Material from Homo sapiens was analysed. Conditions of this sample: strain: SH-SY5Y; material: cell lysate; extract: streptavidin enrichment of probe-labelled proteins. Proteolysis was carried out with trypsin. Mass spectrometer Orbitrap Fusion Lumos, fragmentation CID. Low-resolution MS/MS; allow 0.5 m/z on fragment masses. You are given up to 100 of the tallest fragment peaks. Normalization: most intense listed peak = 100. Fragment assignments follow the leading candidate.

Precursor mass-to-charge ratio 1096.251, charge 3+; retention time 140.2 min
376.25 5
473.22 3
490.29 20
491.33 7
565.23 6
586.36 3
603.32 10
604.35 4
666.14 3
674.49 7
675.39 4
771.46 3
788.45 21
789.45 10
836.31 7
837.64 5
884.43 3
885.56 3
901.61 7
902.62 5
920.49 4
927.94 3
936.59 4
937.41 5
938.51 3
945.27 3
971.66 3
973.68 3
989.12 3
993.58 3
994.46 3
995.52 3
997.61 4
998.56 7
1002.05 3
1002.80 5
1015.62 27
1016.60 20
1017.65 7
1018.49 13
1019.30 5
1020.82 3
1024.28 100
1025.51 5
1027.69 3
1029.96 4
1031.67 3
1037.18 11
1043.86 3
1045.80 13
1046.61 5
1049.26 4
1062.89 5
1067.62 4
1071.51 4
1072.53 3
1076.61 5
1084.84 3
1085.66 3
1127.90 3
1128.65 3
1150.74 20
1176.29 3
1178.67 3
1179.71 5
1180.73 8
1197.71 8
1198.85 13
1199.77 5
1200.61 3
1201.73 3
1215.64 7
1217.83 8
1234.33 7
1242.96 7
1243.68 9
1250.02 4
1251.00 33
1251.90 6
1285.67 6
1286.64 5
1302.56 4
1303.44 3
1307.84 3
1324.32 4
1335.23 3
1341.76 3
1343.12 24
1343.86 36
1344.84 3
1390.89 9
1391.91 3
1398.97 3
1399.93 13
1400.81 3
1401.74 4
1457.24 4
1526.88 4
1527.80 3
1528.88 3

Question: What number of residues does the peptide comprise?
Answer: Its length is 30 residues.

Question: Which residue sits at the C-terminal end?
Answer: K, that is, lysine.

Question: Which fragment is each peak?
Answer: 376.25 is y1 | 490.29 is y2 | 603.32 is y3 | 674.49 is y4 | 788.45 is y5 | 901.61 is y6 | 1015.62 is y7 | 1128.65 is y8 | 1215.64 is y9 | 1002.05 is y17 2+ | 1045.80 is y18 2+ | 565.23 is b6 | 937.41 is b10 | 1341.76 is b14 | 1343.12 is b27 2+ | 586.36 is y3-NH3 | 771.46 is y5-NH3 | 997.61 is y7-H2O | 998.56 is y7-NH3 | 491.33 is y2 iso1 | 604.35 is y3 iso1 | 789.45 is y5 iso1 | 938.51 is b10 iso1 | 1016.60 is y7 iso1

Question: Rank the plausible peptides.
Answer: TVPPAVTGITFLSGGQSEEEASINLNAINK[+229.1629]
Conf.: very high, 99%
Not ruled out: n/a

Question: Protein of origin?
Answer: Fructose-bisphosphate aldolase A (ALDOA, P04075), residues 260 to 289.

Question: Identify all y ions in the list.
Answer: y1, y2, y3, y4, y5, y6, y7, y8, y9, y17 and y18.

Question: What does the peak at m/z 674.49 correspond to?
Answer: The peak at m/z 674.49 is assigned to y4, which represents the last 4 residues (AINK), charge 1+.

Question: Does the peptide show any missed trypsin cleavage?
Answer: Zero missed sites.